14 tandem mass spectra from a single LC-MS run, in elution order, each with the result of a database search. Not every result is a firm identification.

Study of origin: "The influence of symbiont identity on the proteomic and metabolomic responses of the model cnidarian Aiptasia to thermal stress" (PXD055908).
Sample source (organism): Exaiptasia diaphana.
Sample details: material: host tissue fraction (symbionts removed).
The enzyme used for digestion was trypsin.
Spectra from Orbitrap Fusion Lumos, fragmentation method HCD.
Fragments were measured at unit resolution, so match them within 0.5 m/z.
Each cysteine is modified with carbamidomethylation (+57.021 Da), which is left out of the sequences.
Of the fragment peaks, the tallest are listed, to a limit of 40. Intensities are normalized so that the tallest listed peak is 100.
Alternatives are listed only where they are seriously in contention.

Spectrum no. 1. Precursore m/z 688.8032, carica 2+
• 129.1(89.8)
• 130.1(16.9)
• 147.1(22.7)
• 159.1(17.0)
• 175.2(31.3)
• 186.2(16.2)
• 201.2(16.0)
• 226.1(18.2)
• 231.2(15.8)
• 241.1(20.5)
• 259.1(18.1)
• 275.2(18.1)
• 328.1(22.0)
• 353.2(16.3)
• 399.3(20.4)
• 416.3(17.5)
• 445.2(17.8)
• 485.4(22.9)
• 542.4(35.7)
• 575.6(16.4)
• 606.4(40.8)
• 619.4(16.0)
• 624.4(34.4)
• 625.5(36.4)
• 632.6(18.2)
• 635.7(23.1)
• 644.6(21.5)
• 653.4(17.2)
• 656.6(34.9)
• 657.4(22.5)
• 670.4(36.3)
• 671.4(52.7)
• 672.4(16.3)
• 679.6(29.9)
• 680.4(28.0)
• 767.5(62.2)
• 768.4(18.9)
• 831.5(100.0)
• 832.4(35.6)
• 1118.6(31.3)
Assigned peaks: y1 = 147.1; y3 = 275.2; y6 = 606.4; y9 = 831.5; y9++ = 416.3; y12 = 1118.6; y13++ = 624.4; b2 = 259.1; y1-H2O = 129.1; y2-NH3 = 201.2; b2-H2O = 241.1; b3-H2O = 328.1; b4-H2O = 399.3; a2 = 231.2; y9 iso1 = 832.4
Candidate: EESAEPGAPSM[+15.9949]GAK (probable, 90%)

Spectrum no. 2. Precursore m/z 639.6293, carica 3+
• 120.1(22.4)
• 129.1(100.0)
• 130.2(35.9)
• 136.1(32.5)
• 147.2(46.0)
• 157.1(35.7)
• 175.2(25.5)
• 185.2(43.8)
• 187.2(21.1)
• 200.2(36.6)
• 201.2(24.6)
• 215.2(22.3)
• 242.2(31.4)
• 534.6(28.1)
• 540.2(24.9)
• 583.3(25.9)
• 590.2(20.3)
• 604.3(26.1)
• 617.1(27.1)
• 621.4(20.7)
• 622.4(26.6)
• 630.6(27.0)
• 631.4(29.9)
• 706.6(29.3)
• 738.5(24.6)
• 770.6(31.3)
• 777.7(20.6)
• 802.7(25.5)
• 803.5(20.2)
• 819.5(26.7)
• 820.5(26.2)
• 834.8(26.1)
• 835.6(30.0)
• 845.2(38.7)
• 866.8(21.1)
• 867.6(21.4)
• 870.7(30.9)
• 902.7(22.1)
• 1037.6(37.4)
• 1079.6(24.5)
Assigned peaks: y1 = 147.2; y12++ = 738.5; y13++ = 802.7; y14++ = 866.8; y15++ = 902.7; b2 = 185.2; y1-H2O = 129.1; a2 = 157.1; imm(Y) = 136.1
Candidate: LAEQAERYDEM[+15.9949]VTAM[+15.9949]K (favoured, 80%) / none of these (outside chance, 20%)

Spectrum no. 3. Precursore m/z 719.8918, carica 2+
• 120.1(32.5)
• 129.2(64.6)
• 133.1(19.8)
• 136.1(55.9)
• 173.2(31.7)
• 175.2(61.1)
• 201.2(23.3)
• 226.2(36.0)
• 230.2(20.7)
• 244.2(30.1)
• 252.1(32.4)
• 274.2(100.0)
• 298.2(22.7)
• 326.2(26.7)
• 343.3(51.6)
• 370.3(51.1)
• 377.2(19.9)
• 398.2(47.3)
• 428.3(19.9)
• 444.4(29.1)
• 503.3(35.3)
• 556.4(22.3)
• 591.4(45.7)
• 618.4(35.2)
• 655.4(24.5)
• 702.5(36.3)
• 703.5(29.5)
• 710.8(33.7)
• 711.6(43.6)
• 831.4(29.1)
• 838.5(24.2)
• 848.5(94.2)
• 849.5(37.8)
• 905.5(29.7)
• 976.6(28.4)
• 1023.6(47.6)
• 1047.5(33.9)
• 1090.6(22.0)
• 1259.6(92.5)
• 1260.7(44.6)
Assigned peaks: y1 = 175.2; y3 = 428.3; b2 = 244.2; y7-NH3 = 838.5; b2-H2O = 226.2; a5 = 556.4; b6 or y11++ = 655.4; precursor-H2O++ = 710.8
Candidate: ENINIALNERPR (uncertain, 40%) / none of these (uncertain, 60%)

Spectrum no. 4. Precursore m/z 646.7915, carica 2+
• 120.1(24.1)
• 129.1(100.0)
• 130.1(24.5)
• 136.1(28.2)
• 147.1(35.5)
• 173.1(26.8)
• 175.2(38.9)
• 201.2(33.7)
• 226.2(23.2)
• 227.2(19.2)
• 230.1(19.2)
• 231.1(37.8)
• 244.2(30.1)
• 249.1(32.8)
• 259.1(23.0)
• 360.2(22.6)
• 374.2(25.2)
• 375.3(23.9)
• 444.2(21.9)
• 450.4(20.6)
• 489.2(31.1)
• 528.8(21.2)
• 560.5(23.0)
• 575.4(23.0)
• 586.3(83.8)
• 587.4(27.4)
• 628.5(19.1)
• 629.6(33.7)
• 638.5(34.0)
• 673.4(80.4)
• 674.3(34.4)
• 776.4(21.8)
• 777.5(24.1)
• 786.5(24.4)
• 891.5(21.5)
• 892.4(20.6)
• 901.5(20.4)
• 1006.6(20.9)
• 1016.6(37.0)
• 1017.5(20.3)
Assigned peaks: y1 = 175.2; y3 = 360.2; y5 = 586.3; y6 = 673.4; y7 = 786.5; y8 = 901.5; y9 = 1016.6; b2-H2O = 259.1; b3-H2O = 374.2; a2 = 249.1; a7 = 776.4; b4-H2O or y4 = 489.2; imm(F) = 120.1; y5 iso1 = 587.4; y6 iso1 = 674.3; y9 iso1 = 1017.5
Candidate: EFDDLSPEGQR (secure, 99%)

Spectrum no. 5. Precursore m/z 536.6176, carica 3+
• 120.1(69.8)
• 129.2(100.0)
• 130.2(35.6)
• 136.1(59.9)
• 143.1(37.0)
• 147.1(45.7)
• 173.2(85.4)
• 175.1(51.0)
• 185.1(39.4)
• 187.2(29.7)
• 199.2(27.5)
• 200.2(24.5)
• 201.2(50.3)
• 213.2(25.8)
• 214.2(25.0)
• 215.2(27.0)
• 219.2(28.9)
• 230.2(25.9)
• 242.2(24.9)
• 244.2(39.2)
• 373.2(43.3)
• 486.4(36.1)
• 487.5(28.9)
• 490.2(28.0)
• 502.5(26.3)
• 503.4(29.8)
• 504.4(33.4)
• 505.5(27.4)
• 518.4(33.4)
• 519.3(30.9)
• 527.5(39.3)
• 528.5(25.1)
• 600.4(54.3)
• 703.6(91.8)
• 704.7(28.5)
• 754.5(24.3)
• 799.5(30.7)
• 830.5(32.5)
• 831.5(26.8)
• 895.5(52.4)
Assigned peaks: y1 = 175.1; y3 = 373.2; y3++ = 187.2; y4 = 486.4; y5 = 600.4; b2 = 230.2; b3++ = 173.2; b9 = 895.5; b2-NH3 = 213.2; imm(Y) = 136.1
Candidate: KTDGYSGADINIVVR (probable, 95%)

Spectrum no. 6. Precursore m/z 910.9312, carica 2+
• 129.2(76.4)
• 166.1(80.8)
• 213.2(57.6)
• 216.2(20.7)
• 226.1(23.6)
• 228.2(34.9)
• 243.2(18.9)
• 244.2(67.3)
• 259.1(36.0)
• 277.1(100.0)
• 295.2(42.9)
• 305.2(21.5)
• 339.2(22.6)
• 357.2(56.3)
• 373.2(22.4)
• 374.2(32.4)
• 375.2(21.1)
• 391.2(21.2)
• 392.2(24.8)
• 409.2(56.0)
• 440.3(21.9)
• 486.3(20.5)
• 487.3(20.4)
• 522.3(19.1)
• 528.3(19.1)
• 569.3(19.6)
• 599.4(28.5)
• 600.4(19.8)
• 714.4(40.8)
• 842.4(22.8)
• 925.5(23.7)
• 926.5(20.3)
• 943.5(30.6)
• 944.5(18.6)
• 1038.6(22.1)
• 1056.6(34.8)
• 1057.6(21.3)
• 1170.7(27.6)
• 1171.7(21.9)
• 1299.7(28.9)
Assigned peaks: y1 = 166.1; y2 = 295.2; y3 = 409.2; y4 = 522.3; b2 = 228.2; b3 = 357.2; b4 = 486.3; b5 = 599.4; b6 = 714.4; b7 = 842.4; b8 = 943.5; b9 = 1056.6; b10 = 1170.7; b11 = 1299.7; y2-H2O = 277.1; y3-H2O = 391.2; y3-NH3 = 392.2; b3-H2O = 339.2; b8-H2O = 925.5; b9-H2O = 1038.6; b8 iso1 = 944.5; b9 iso1 = 1057.6; b10 iso1 = 1171.7
Candidate: VKEELDQTLNELNEM[+15.9949] (secure, 99%)

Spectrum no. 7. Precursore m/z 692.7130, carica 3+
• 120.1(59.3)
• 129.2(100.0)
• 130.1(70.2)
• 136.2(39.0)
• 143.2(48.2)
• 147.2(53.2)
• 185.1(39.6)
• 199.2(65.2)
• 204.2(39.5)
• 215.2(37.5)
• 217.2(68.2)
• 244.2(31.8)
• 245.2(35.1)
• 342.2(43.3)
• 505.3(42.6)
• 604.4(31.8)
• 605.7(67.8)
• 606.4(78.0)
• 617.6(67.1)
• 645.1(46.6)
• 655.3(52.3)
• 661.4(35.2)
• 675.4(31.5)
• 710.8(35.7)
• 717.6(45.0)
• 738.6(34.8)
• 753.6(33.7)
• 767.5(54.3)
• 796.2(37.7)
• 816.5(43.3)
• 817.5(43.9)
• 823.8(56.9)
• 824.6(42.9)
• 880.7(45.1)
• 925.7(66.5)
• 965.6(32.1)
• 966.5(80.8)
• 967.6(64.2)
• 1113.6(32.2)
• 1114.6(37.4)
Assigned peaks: y1 = 147.2; y2 = 204.2; y13++ = 738.6; y14++ = 796.2; y16++ = 925.7; y16+++ = 617.6; y17+++ = 655.3; b14++ = 823.8; b15++ = 880.7; b17++ = 965.6; y1-H2O = 129.2; a2 = 199.2
Candidate: LLCVDHDNVRPDLVILGK (secure, 99%)

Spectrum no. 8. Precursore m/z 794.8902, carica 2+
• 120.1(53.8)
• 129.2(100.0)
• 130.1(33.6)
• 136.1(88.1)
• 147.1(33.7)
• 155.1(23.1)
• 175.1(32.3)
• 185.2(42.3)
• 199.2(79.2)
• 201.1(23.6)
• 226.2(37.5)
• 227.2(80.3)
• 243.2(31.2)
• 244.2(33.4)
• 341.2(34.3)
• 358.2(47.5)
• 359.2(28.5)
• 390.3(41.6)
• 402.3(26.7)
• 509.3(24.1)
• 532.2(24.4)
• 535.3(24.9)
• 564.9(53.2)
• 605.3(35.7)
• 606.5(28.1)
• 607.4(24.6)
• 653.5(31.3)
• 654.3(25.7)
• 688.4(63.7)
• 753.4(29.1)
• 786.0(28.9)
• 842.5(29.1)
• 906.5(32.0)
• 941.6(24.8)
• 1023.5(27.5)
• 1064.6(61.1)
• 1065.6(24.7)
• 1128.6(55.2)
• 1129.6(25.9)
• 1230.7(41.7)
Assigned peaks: y1 = 147.1; y9 = 1128.6; y9++ = 564.9; b2 = 227.2; b3 = 390.3; y1-H2O = 129.2; a2 = 199.2; precursor-H2O++ = 786.0; imm(F) = 120.1; imm(Y) = 136.1; y9 iso1 = 1129.6
Candidate: LLYAPFECTVTM[+15.9949]K (favoured, 75%) / none of these (outside chance, 25%)

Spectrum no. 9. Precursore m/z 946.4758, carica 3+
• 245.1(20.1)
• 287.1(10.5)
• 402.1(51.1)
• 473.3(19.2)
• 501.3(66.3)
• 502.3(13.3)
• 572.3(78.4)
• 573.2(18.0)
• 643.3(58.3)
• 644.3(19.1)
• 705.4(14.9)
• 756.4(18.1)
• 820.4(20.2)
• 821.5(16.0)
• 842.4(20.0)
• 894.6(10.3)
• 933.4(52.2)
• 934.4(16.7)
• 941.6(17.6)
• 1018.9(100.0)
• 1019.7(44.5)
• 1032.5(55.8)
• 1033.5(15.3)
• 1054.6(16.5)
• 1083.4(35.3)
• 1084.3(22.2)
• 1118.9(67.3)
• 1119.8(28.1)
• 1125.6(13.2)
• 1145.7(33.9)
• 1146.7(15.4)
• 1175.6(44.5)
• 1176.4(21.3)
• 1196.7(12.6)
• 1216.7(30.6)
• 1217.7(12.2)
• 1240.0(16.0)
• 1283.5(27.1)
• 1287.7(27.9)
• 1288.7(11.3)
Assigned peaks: y18++ = 1018.9; y20++ = 1118.9; y21++ = 1175.6; y22++ = 1240.0; y23++ = 1283.5; b12 = 1196.7; y9-NH3 = 1054.6; a3 or b5++ = 245.1; y19++ or b11 = 1083.4; y11 or b24-H2O++ = 1287.7
Candidate: SGQSELAEPIAIRPTSETVMYPAYAR (probable, 90%)

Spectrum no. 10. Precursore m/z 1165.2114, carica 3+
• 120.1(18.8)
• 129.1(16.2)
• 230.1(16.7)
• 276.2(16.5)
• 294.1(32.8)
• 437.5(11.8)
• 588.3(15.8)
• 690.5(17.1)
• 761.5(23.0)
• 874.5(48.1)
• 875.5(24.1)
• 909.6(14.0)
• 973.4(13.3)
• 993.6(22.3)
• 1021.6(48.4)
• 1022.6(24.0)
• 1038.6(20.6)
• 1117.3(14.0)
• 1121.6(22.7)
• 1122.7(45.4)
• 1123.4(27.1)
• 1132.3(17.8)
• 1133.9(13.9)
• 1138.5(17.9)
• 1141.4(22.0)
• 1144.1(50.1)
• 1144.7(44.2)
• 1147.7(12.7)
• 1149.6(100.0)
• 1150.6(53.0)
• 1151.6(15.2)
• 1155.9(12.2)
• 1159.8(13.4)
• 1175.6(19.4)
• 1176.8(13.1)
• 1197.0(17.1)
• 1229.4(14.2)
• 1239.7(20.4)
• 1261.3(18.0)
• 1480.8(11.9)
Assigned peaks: y2 = 294.1; y10 = 1239.7; b5 = 690.5; b6 = 761.5; b7 = 874.5; b8 = 1021.6; b9 = 1149.6; b21++ = 1197.0; b22++ = 1261.3; y1-H2O = 129.1; a8 = 993.6; a9 = 1121.6; a2 or y2-H2O = 276.2; y13 or b12 = 1480.8; imm(F) = 120.1; b7 iso1 = 875.5; b8 iso1 = 1022.6; b9 iso1 = 1150.6
Candidate: FRCPEALFQPSFLGM[+15.9949]ESAGIHETTYNSIM[+15.9949]K (probable, 90%)

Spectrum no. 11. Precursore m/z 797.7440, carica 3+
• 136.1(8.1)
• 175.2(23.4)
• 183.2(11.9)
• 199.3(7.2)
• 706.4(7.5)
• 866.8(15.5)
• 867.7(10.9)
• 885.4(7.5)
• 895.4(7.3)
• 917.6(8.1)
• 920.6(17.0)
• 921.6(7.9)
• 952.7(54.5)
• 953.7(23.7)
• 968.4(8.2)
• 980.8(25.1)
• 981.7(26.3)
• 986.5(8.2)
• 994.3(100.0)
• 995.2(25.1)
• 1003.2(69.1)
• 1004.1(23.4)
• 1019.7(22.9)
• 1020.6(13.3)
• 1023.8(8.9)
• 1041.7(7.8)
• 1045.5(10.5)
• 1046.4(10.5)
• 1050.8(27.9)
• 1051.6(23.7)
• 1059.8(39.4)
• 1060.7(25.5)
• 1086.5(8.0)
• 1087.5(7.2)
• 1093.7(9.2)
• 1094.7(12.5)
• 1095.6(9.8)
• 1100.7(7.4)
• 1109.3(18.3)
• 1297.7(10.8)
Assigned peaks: y2 = 175.2; b9 = 920.6; b16++ = 866.8; b17++ = 895.4; b18++ = 952.7; b19++ = 1003.2; b20++ = 1059.8; b21++ = 1109.3; y21-H2O++ = 1094.7; b19-H2O++ = 994.3; b20-H2O++ = 1050.8; b10 or y19++ = 1019.7; b9 iso1 = 921.6
Candidate: KGPAPLNLEVPEHSFDGDTLVVG (probable, 90%)

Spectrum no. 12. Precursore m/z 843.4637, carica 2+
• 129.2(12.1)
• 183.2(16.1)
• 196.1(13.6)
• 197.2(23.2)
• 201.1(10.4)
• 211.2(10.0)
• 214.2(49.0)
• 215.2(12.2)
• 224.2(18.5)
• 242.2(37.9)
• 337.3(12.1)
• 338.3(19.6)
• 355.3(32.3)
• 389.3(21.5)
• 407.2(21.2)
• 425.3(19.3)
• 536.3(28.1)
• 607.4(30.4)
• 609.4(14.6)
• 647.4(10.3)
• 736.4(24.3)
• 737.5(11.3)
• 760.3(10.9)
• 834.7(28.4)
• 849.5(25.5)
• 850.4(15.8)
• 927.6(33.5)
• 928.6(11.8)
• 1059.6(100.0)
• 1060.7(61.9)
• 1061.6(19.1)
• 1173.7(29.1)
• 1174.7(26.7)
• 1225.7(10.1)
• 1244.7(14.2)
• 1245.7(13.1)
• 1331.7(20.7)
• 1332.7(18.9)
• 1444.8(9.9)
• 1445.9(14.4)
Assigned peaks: y4 = 389.3; y5 = 536.3; y6 = 607.4; y7 = 736.4; y8 = 849.5; y10 = 1059.6; y11 = 1173.7; y12 = 1244.7; y13 = 1331.7; y14 = 1444.8; b2 = 242.2; b3 = 355.3; y1-H2O = 129.2; y2-NH3 = 201.1; b2-H2O = 224.2; b3-H2O = 337.3; b3-NH3 = 338.3; b4-NH3 = 425.3; b6-H2O = 609.4; a2 = 214.2; precursor-H2O++ = 834.7; y7 iso1 = 737.5; y8 iso1 = 850.4; y10 iso1 = 1060.7; y11 iso1 = 1174.7; y12 iso1 = 1245.7; y13 iso1 = 1332.7
Candidate: QLLSANPILEAFGNAK (secure, 99%)

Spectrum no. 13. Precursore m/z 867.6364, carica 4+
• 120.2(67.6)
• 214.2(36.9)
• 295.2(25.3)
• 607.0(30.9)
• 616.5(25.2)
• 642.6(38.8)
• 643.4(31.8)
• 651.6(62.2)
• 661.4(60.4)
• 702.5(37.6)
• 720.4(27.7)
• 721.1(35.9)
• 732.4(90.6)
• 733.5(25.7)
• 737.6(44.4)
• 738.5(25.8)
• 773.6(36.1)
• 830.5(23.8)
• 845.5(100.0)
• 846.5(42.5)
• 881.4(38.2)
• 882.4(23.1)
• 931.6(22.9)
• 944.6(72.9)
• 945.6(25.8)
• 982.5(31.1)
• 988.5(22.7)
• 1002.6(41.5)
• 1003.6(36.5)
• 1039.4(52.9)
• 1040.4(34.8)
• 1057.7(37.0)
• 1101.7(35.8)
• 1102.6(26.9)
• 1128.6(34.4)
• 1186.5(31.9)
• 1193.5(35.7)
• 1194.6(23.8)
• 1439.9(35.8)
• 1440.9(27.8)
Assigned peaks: y8 = 881.4; y9 = 982.5; y10 = 1039.4; y11 = 1186.5; b12++ = 651.6; y6-NH3 = 720.4; imm(F) = 120.2; y8 iso1 = 882.4; y10 iso1 = 1040.4
Candidate: QTFTGHESDINAVAFFPNSFAFGTGSDDATCR (probable, 90%)

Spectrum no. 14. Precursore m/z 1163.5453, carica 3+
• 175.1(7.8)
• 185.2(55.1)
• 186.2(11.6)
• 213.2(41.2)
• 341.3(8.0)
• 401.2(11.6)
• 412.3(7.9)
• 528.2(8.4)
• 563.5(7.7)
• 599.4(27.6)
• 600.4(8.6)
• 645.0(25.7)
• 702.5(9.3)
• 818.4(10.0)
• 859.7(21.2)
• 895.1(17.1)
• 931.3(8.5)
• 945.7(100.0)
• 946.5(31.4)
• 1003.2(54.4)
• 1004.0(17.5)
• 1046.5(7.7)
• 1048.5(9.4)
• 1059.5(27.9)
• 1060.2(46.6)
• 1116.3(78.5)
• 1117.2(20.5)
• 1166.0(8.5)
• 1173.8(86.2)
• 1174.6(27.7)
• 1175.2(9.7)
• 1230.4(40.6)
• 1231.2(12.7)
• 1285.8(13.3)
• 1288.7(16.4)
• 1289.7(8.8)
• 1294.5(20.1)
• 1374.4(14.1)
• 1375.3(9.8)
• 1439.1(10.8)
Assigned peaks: y1 = 175.1; y4 = 599.4; y8++ = 528.2; y9++ = 563.5; y10 = 1288.7; y10++ = 645.0; y11++ = 702.5; y14++ = 859.7; y15++ = 895.1; y16++ = 945.7; y17++ = 1003.2; y18++ = 1059.5; y19++ = 1116.3; y20++ = 1173.8; y21++ = 1230.4; y22++ = 1294.5; y23++ = 1374.4; y24++ = 1439.1; b2 = 213.2; a2 = 185.2; y4 iso1 = 600.4; y10 iso1 = 1289.7
Candidate: VILDGDECQIDILDTAGQEDYAAIRDNYFR (secure, 99%)